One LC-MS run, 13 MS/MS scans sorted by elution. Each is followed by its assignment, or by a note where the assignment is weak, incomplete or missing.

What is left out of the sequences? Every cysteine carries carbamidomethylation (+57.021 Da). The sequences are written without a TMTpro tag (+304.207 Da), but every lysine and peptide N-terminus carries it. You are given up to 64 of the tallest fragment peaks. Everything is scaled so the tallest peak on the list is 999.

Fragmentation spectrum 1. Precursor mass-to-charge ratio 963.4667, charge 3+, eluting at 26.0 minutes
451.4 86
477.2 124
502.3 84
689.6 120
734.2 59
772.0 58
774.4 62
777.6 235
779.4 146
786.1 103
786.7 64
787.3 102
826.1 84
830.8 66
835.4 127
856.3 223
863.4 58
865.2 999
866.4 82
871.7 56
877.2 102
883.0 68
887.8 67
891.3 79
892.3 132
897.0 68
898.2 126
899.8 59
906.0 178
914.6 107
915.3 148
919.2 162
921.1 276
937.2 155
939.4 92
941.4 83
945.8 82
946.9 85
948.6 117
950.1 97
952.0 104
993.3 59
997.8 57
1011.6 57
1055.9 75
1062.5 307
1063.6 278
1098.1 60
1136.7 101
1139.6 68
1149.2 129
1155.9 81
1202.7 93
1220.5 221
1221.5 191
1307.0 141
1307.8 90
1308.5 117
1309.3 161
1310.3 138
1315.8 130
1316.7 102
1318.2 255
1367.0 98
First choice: GDQEEELDRPVSS(ph)PGEAEQK 90% / GDQEEELDRPVS(ph)SPGEAEQK 5%
Localization is not certain.
Source protein: Zinc finger ZZ-type and EF-hand domain-containing protein 1 (Zzef1, Q5SSH7)
Residues the ladder does not order: G1-D2, Q3-E4, E6-L7, R9-V11, P14-E16, A17-E18
Fragment annotation (best match):
451.4,y1
779.4,y4
1062.5,y7
892.3,y13++
477.2,b2
734.2,b4
863.4,b5
1220.5,b8
787.3,b11++
830.8,b12++
1055.9,b16++
1155.9,b18++
891.3,y5-NH3
786.1,y12-H3PO4++
899.8,y14-H3PO4++
865.2,b13-H3PO4++
835.4,y12++ or a5
1221.5,b8 13C

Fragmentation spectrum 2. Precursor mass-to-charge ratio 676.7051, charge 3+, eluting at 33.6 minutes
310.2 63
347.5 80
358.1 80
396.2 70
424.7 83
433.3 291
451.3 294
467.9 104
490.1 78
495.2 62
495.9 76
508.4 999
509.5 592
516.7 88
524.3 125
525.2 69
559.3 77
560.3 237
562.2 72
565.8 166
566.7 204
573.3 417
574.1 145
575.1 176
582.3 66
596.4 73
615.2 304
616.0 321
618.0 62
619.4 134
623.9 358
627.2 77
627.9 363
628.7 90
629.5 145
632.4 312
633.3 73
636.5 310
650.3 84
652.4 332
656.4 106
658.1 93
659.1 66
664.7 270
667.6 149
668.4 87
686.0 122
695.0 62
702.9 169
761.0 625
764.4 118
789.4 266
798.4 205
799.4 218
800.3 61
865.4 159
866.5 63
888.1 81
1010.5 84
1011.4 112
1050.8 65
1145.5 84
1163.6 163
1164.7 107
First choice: VSS(ph)PPPTITQQGK 75% / VS(ph)SPPPTITQQGK 20%
Localization is not certain.
Source protein: Tensin-1 (Tns1, E9Q0S6)
Fragment annotation (best match):
451.3,y1
508.4,y2
636.5,y3
764.4,y4
865.4,y5
490.1,y6++
686.0,y10++
1163.6,b8
582.3,b8++
761.0,b11++
789.4,b12++
560.3,b3-H3PO4
516.7,b7-H2O++
573.3,b8-H2O++
623.9,b9-H2O++
433.3,y1-H2O or y5++
866.5,y5 13C
1164.7,b8 13C

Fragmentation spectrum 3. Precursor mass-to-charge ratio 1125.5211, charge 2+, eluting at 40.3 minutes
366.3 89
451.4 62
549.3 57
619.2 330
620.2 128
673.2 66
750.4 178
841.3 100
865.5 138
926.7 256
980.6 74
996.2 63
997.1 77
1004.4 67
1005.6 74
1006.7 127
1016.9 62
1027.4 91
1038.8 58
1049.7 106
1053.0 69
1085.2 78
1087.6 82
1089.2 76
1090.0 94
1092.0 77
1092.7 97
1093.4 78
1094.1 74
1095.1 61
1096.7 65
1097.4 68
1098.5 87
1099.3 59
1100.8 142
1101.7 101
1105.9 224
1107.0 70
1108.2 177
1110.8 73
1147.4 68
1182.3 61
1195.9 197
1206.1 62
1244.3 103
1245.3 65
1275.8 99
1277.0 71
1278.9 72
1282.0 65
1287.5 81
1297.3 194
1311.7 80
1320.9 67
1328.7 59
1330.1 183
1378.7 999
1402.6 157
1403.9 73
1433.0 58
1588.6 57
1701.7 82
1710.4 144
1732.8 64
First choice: DEYEYVS(ph)DDGELK 99%
Source protein: Lysine-specific demethylase PHF2 (Phf2, Q9WTU0)
Residues the ladder does not order: D1-E2, Y3-E4, G10-L12
Fragment annotation:
451.4,y1
750.4,y4
865.5,y5
980.6,y6
1147.4,y7
549.3,b2
841.3,b4
1004.4,b5
1049.7,y7-H3PO4
1311.7,y9-H3PO4
1732.8,y12-H3PO4
1287.5,b8-H3PO4
1402.6,b9-H3PO4
1588.6,b11-H3PO4
1701.7,y11 or b12-H3PO4

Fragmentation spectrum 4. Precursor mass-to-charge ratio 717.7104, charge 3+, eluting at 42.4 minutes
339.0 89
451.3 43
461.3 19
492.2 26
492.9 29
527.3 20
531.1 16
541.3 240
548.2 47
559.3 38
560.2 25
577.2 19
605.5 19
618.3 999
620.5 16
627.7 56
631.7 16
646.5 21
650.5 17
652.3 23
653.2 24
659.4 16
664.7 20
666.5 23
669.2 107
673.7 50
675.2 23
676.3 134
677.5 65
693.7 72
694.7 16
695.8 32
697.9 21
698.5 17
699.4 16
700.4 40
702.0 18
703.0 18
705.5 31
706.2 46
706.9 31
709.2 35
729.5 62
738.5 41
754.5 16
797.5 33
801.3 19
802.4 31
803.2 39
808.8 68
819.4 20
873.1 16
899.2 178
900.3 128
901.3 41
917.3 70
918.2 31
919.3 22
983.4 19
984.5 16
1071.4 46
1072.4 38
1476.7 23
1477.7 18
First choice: CSS(ph)PTPGPPPLPQK 50% / CS(ph)SPTPGPPPLPQK 15%
Localization is not certain.
Fragment annotation (best match):
451.3,y1
676.3,y3
339.0,y3++
541.3,y7++
618.3,y9++
917.3,b5
1071.4,b7
819.4,b5-H3PO4
899.2,b5-H2O
729.5,b11-H2O++
677.5,y3 13C
900.3,b5-H2O 13C
918.2,b5 13C
1072.4,b7 13C

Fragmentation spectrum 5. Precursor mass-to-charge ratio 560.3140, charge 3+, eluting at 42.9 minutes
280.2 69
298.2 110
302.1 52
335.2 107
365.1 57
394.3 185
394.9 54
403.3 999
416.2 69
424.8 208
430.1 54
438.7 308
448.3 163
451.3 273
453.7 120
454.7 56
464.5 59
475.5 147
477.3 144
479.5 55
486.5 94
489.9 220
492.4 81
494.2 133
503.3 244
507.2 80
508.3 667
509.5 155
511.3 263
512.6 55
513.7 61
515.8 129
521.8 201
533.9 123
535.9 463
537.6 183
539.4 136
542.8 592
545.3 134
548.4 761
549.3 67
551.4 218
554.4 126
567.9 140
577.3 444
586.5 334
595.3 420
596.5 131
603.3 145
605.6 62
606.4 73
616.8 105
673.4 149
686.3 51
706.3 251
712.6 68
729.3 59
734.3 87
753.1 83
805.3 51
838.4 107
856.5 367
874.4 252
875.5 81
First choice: S(ph)ITSTPLSGK 35% / SIT(ph)STPLSGK 35% / SITS(ph)TPLSGK 20% / SITST(ph)PLSGK 10%
Localization is not certain.
Source protein: Ankycorbin (Rai14, Q9EP71)
Fragment annotation (best match):
451.3,y1
508.3,y2
595.3,y3
298.2,y3++
805.3,y5
403.3,y5++
453.7,y6++
686.3,b3
874.4,b5
486.5,b6++
542.8,b7++
586.5,b8++
533.9,b7-H2O++
537.6,b8-H3PO4++
577.3,b8-H2O++ or y3-H2O
554.4,precursor-H2O+++
509.5,y2 13C
596.5,y3 13C
875.5,b5 13C

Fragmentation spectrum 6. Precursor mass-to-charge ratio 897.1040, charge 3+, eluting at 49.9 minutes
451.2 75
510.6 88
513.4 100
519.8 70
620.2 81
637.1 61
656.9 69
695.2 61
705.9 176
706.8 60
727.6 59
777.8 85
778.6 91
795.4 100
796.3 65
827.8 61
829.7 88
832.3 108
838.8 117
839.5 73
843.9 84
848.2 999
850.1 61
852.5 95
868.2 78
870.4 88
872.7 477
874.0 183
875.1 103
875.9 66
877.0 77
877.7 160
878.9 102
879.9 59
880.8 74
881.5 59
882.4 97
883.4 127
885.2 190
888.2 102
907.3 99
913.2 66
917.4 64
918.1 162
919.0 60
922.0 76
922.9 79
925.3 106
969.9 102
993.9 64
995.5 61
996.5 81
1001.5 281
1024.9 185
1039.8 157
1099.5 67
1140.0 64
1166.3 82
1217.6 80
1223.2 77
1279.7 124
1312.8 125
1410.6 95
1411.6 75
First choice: EADMSSIQIPSSPPAHGS(ph)PQLR 85% / EADMSSIQIPSS(ph)PPAHGSPQLR 10%
Localization is not certain.
Source protein: Serine/threonine-protein phosphatase 6 regulatory subunit 1 (Ppp6r1, Q7TSI3)
Residues the ladder does not order: E1-D3, I7-I9, P10-P14, A15-S18, P19-R22
Fragment annotation (best match):
513.4,y4
1410.6,y13
705.9,y13++
883.4,y16++
969.9,y18++
620.2,b3
925.3,b6
1279.7,b9
872.7,b14++
1312.8,y13-H3PO4
656.9,y13-H3PO4++
877.7,y17-H3PO4++
917.4,y17-H2O++
907.3,b6-H2O
996.5,b17-H2O++
1411.6,y13 13C

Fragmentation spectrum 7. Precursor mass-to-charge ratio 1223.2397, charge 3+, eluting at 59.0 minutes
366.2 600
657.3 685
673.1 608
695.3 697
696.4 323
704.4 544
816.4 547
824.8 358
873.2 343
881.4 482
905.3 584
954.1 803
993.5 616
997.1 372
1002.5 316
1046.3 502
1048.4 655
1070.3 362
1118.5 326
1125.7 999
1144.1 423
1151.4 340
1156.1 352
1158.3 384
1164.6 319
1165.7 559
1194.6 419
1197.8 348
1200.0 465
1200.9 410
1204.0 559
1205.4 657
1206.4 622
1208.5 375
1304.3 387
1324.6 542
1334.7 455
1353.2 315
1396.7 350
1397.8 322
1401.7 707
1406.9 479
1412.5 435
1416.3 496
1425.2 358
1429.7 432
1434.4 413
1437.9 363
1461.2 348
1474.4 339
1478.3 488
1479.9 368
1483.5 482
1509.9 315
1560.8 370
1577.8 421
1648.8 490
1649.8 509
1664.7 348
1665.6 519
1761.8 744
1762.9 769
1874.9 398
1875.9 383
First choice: SQALGNQN(deam)SENEALLEGDDDTLSS(ph)VDEK 40% / SQALGN(deam)QNSENEALLEGDDDTLSS(ph)VDEK 30% / SQALGNQ(deam)NSENEALLEGDDDTLSS(ph)VDEK 10%
Fragment annotation (best match):
695.3,y3
1048.4,y6
1664.7,y12
954.1,y14++
1046.3,y16++
704.4,b4
1118.5,b8
1334.7,b10
1577.8,b12
1648.8,b13
1761.8,b14
881.4,b14++
1874.9,b15
1002.5,b16++
1204.0,b20++
1194.6,b20-H2O++
696.4,y3 13C
1649.8,b13 13C
1762.9,b14 13C
1875.9,b15 13C

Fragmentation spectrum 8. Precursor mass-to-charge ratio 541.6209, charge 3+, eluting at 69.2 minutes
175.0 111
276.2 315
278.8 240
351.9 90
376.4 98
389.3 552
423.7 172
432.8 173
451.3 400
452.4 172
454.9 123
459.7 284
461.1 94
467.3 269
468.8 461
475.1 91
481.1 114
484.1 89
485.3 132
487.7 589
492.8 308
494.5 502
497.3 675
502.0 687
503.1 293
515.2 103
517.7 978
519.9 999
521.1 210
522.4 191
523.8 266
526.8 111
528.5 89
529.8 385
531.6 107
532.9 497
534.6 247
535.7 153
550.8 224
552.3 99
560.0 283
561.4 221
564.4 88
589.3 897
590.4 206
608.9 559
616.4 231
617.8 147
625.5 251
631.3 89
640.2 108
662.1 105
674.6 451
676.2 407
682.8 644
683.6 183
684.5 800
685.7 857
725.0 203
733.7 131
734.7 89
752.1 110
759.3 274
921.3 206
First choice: ASS(ph)FSGISILTR 50% / AS(ph)SFSGISILTR 40% / ASSFS(ph)GISILTR 5%
Localization is not certain.
Source protein: R3H domain-containing protein 2 (R3hdm2, Q80TM6)
Fragment annotation (best match):
175.0,y1
276.2,y2
389.3,y3
589.3,y5
351.9,y6++
423.7,y8++
497.3,y9++
921.3,b6
461.1,b6++
517.7,b7++
561.4,b8++
617.8,b9++
674.6,b10++
725.0,b11++
468.8,b7-H3PO4++
608.9,b9-H2O++
625.5,b10-H3PO4++
759.3,b4-H2O or y7
590.4,y5 13C

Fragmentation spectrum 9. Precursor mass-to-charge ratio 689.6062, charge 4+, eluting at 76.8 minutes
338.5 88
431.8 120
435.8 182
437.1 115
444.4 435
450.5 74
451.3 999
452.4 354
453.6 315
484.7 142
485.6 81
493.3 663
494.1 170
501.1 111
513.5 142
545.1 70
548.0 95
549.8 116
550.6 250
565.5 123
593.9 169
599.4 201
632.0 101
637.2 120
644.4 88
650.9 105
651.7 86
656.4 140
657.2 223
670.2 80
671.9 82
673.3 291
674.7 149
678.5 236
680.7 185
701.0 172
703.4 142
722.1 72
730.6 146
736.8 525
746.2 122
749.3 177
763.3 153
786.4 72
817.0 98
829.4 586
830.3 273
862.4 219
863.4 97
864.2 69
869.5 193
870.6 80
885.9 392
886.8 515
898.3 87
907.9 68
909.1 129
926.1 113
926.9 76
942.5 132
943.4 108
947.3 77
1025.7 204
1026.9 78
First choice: FSPLLYCQSQELPNGS(ph)VK 99%
Source protein: Na(+)/H(+) exchange regulatory cofactor NHE-RF3 (Pdzk1, Q9JIL4)
Residues the ladder does not order: F1-L4, Q10-E11, P13-S16
Fragment annotation:
451.3,y1
550.6,y2
493.3,y6++
678.5,y9++
722.1,y10++
786.4,y11++
947.3,y13++
749.3,b4
862.4,b5
1025.7,b6
701.0,b9++
829.4,b11++
885.9,b12++
444.4,y6-H3PO4++
863.4,b5 13C

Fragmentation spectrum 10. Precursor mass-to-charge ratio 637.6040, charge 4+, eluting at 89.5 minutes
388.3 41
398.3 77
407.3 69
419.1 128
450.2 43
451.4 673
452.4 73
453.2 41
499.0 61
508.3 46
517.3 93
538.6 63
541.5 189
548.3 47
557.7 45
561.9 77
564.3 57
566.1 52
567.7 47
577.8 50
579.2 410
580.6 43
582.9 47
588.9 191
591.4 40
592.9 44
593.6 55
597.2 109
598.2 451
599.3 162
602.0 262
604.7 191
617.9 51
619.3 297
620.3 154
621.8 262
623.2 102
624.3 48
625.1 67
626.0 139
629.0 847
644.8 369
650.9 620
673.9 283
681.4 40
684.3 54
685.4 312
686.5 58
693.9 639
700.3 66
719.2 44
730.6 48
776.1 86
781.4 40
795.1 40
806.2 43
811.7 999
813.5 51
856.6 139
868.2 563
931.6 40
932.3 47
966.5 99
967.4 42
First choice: ALRPPSS(ph)PGVFGALQSFK 60% / ALRPPS(ph)SPGVFGALQSFK 40%
Localization is not certain.
Source protein: Lysine-specific demethylase PHF2 (Phf2, Q9WTU0)
Fragment annotation (best match):
451.4,y1
598.2,y2
685.4,y3
813.5,y4
650.9,y9++
673.9,b10++
776.1,b12++
868.2,b14++
625.1,b10-H3PO4++
966.5,b16-H2O++
811.7,y12++ or b13++
452.4,y1 13C
599.3,y2 13C
686.5,y3 13C

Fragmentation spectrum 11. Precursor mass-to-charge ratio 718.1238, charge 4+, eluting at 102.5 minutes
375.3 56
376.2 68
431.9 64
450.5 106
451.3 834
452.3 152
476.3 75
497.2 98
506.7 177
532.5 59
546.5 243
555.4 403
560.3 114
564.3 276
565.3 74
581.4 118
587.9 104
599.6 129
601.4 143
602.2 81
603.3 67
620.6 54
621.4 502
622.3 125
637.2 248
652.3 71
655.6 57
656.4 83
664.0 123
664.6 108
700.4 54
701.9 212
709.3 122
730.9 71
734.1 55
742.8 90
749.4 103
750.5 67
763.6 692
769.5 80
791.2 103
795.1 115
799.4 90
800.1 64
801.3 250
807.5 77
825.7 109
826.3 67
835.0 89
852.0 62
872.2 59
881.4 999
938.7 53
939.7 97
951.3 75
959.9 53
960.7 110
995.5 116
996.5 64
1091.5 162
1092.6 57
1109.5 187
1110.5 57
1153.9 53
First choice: AS(ph)TFCGTPDYIAPEILQGLK 65% / AST(ph)FCGTPDYIAPEILQGLK 30%
Localization is not certain.
Source protein: Protein kinase C delta type (Prkcd, P28867)
Fragment annotation (best match):
451.3,y1
564.3,y2
621.4,y3
749.4,y4
375.3,y4++
431.9,y5++
601.4,y8++
637.2,y9++
881.4,y13++
376.2,b1
791.2,b4
1109.5,b7
555.4,b7++
742.8,b10++
799.4,b11++
835.0,b12++
1091.5,b7-H2O
995.5,b15-H2O++
452.3,y1 13C
565.3,y2 13C
622.3,y3 13C
1092.6,b7-H2O 13C
1110.5,b7 13C

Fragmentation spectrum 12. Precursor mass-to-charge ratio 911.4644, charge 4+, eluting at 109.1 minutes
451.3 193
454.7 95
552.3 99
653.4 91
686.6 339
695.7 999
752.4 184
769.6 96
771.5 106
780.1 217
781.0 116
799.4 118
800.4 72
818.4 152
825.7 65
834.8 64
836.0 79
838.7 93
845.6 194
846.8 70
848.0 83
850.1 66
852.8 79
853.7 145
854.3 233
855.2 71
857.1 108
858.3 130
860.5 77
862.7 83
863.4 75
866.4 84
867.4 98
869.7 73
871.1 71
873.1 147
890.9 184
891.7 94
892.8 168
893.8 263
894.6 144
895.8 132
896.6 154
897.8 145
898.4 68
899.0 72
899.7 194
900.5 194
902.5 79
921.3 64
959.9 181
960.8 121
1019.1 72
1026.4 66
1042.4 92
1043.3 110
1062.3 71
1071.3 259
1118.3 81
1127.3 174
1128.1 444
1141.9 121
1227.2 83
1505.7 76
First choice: TS(ph)LLFEDDAESGSSLFGLPPTSVPSATTK 50% / TSLLFEDDAES(ph)GSSLFGLPPTSVPSATTK 10% / T(ph)SLLFEDDAESGSSLFGLPPTSVPSATTK 10% / TSLLFEDDAESGS(ph)SLFGLPPTSVPSATTK 10%
Localization is not certain.
Fragment annotation (best match):
451.3,y1
552.3,y2
653.4,y3
454.7,y6++
695.7,y11++
854.3,y14++
1026.4,y18++
1227.2,y22++
686.6,b3
799.4,b4
1505.7,b10
1042.4,b16++
1071.3,b17++
959.9,b15-H2O++
800.4,b4 13C

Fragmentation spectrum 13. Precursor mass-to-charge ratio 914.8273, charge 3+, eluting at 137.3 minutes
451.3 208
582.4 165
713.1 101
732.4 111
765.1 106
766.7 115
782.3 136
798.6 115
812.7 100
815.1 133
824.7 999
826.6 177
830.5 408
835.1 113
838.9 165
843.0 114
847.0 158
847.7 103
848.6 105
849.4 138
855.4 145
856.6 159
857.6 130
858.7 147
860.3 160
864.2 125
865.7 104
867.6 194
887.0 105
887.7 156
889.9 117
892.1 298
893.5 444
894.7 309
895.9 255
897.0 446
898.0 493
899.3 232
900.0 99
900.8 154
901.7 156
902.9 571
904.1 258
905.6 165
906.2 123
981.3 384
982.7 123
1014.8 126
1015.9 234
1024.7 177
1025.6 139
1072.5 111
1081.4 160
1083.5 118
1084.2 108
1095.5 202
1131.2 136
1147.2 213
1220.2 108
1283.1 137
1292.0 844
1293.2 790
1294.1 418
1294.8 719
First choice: GYTSWAIGLSVADLAESIMK, carrying a sodium ion in place of a proton (+21.982 Da) at an undetermined site 40%
Fragment annotation:
451.3,y1
582.4,y2
782.3,y4
982.7,y6
1095.5,y7
830.5,y13++
887.0,y14++
713.1,b4
899.3,b5
1083.5,b7
824.7,b13++
981.3,b16++
1024.7,b17++

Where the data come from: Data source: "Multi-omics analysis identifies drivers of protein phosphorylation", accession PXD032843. The sample material stems from Mus musculus. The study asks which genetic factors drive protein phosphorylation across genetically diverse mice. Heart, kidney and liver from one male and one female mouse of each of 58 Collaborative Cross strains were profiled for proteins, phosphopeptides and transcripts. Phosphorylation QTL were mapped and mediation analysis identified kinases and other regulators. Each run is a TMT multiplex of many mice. For digestion, Lys-C was used. Ion dissociation was performed by CID. MS2 resolution: low (0.5 m/z tolerance).